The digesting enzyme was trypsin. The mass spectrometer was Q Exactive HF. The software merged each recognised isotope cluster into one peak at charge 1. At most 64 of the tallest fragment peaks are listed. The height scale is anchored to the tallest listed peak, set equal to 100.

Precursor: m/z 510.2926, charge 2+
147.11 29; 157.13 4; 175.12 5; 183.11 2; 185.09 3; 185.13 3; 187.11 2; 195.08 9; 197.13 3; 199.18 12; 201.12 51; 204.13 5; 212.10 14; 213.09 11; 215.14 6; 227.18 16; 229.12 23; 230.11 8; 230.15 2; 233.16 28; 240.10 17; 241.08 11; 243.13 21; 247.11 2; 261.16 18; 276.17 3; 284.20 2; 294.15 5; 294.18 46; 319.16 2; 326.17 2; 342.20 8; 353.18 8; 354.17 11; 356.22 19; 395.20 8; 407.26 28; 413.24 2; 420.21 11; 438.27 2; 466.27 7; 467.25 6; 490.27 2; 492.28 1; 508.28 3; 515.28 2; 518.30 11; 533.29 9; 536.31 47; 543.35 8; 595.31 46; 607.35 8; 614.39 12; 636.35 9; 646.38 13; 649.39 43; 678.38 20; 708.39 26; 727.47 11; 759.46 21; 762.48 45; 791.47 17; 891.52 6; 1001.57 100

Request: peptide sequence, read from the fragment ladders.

The uncharged mass of the precursor at m/z 510.2926 (2+) is 1018.571 Da.

The y ladder begins at 19.018 (water plus a proton) and is read from the C-terminus:
y1 147.11: +128.09 = K
y2 294.15: +147.04 = M(+15.99)
y3 395.20: +101.05 = T
y4 508.28: +113.08 = L/I
y5 607.35: +99.07 = V
y6 678.38: +71.03 = A
y7 791.47: +113.09 = L/I
From the last y ion to the intact peptide (MH+): 228.11 = tentatively D + L/I, or E + V, or M + P, order unknown

b series from the N-terminal end, starting value H+ (1.007):
b2 229.12: +228.11 = tentatively D + L/I, or E + V, or M + P, order unknown
b3 342.20: +113.08 = L/I
b4 413.24: +71.04 = A

Result: <228.11>LAVLTM[+15.9949]K, incomplete where a mass is shown. Read L as L or I.

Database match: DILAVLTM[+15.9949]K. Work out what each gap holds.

228.11 = DI (calculated 228.111)
Whole peptide: calculated 1018.573 Da, measured 1018.571.

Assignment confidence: 95%
Assignments: 147.11 y1 | 201.12 a2 | 229.12 b2 | 230.15 y2-CH4SO | 294.15 y2 | 342.20 b3 | 395.20 y3 | 413.24 b4 | 490.27 y4-H2O | 508.28 y4 | 543.35 y5-CH4SO | 607.35 y5 | 614.39 y6-CH4SO | 678.38 y6 | 727.47 y7-CH4SO | 791.47 y7
Likely interfering peptide: QELLELFK (2+, m/z 510.29): 294.18 y2 | 407.26 y3 | 536.31 y4 | 649.39 y5 | 762.48 y6 | 891.52 y7